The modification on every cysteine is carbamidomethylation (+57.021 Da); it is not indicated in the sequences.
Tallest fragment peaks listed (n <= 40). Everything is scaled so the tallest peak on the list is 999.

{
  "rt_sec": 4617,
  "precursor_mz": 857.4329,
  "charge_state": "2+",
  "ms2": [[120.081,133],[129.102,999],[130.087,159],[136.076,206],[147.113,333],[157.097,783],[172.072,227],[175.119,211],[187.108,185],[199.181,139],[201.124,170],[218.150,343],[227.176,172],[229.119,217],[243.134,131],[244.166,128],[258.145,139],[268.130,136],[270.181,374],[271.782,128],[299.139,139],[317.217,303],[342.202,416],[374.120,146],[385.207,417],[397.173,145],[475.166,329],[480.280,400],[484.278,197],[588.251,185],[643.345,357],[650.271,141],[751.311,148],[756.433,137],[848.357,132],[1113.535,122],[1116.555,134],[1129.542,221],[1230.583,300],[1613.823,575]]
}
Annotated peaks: 147.113: y1 | 218.150: y2 | 317.217: y3 | 480.280: y4 | 643.345: y5 | 756.433: y6 | 1129.542: y9 | 1230.583: y10 | 157.097: b1 | 270.181: b2 | 385.207: b3 | 484.278: b4 | 130.087: y1-17 | 201.124: y2-17 | 129.102: a1 | 229.119: internal LD | 243.134: internal EI | 374.120: internal DEE | 475.166: internal TDEE | 136.076: Imm-Y
Best candidate: [+43.0058]-LLDVTDEEIYYVAK
Confidence in the match: 0.99
Formula: C78H120N16O27
Error: +0.2 ppm
Bond coverage: 11 of 13
Protein's organism: Homo sapiens

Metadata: The biological source of the sample is Homo sapiens. Experimental condition: clinical group: histologically normal; time: adult; material: CD4+ T cells; extract: basic reversed-phase peptide fractionation; method: basic reversed-phase fractionation, LTQ Orbitrap Elite; fraction: 05. Dissociation method: HCD.